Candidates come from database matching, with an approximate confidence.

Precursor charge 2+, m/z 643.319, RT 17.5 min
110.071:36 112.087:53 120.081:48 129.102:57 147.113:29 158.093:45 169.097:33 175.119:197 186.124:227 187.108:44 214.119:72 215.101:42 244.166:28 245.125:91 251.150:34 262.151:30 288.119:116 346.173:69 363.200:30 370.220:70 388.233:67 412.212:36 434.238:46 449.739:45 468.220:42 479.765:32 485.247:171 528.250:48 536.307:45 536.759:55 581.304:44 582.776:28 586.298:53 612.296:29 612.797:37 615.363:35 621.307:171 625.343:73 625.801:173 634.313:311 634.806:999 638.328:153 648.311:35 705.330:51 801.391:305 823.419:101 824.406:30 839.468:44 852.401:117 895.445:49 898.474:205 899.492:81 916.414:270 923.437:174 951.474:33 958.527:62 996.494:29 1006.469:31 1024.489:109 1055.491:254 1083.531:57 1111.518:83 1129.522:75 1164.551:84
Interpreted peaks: 175.119: y1, 262.151: y2, 363.200: y3, 434.238: y4, 581.304: y5, 638.328: y6, 801.391: y7, 916.414: y8, 536.759: y9++, 586.298: y10++, 214.119: b2, 370.220: b3, 485.247: b4, 648.311: b5, 705.330: b6, 852.401: b7, 923.437: b8, 1024.489: b9, 1111.518: b10, 158.093: y1-NH3, 245.125: y2-NH3, 346.173: y3-NH3, 1055.491: y9-NH3, 528.250: y9-NH3++, 468.220: b4-NH3, 1006.469: b9-H2O, 186.124: a2, 824.406: a7, 895.445: a8, 996.494: a9, 634.313: parent-H2O++, 634.806: parent-NH3++, 112.087: Imm-R-NH3, 120.081: Imm-F
Proposed peptide: NVRDYGFATSR
Conf.: 99%
PTMs: none; Formula: C55H84N18O18; Theoretical neutral mass: 1284.6211 Da; Explained intensity: 69%; Cleavages seen: 10 of 10; Source protein: Putative aminopeptidase (Celly_0601, F0RAP3); Location: 324-334; Taxon: Cellulophaga lytica

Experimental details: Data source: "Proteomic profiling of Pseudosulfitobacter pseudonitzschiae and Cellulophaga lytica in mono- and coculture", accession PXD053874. The study's record names Cellulophaga lytica and Pseudosulfitobacter pseudonitzschiae. Recorded for this sample: material: cells from agar colonies; medium: RMAR agar (1.2% agar). Proteins were proteolysed with trypsin. The fragmentation method was HCD, and the measurements were made on Orbitrap Exploris 480.